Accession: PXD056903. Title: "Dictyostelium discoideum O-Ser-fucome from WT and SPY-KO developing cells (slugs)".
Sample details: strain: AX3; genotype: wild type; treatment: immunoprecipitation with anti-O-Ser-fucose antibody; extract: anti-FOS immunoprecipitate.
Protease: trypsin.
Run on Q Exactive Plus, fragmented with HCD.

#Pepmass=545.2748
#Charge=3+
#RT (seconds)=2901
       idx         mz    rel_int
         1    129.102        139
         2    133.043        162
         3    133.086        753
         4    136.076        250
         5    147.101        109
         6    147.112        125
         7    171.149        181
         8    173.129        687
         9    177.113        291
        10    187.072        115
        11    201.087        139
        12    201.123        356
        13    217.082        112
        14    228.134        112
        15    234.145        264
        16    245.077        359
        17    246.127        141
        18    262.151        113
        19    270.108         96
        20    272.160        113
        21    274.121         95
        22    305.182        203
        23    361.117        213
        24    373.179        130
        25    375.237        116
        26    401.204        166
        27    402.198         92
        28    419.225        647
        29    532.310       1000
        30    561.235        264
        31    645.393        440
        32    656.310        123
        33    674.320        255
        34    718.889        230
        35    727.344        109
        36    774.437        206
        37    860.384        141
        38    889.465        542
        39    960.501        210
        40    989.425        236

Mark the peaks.
y1-H2O at 129.10 | imm(C(cam)) at 133.04 | y1 at 147.11 | a2 at 173.13 | int. AD at 187.07 | int. AE at 201.09 | b2 at 201.12 | int. DE-CO at 217.08 | int. IN at 228.13 | y2 at 234.15 | int. DE at 245.08 | int. C[Carbamidomethyl]L-CO at 246.13 | b3 at 272.16 | int. C[Carbamidomethyl]L at 274.12 | y3 at 305.18 | int. AEC[Carbamidomethyl] at 361.12 | b4 at 401.20 | y4-NH3 at 402.20 | y4 at 419.23 | y5 at 532.31 | b5 at 561.24 | y6 at 645.39 | b6-H2O at 656.31 | b6 at 674.32 | b7-H2O at 727.34 | y7 at 774.44 | b8 at 860.38 | y8 at 889.47 | y9 at 960.50 | b9 at 989.43

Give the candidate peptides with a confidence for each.
TVAEC[Carbamidomethyl]LADELINASK (confident)

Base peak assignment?
The ion observed at m/z 532.310 is y5. It represents the last 5 residues (INASK), charge 1+.

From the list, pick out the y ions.
y1, y2, y3, y4, y5, y6, y7, y8 and y9.

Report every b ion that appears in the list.
b2, b3, b4, b5, b6, b8 and b9.